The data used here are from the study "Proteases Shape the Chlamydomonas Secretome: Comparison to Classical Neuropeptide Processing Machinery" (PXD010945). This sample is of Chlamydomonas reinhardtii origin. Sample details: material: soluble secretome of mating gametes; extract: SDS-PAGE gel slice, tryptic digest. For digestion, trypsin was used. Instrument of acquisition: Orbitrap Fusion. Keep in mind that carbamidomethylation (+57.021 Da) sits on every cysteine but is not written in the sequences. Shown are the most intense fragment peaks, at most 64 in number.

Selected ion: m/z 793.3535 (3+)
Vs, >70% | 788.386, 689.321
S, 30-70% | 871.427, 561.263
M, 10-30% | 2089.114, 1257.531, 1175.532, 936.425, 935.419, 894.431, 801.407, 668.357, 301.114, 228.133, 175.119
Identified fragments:
mz,ion
175.119,y1
228.133,int(VQ)
561.263,y4
689.321,y5
788.386,y6
871.427,y7-CH4SO
894.431,b9
935.419,y7
936.425,y7 M+1
1257.531,b12
Sequence: IGEVHEGTATM[Oxidation]DWM[Oxidation]VQEQER - 90%
PTMs: oxidation on M11 and oxidation on M14
Molecular formula: C98H152N28O37S2
Calculated mass: 2377.0315 Da
Error: +3.0 ppm
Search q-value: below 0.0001
Organism: Chlamydomonas reinhardtii
Precursor neutral mass: 2377.039 Da
Order not shown by the fragments: I1-A9, T10-D12, E17-E19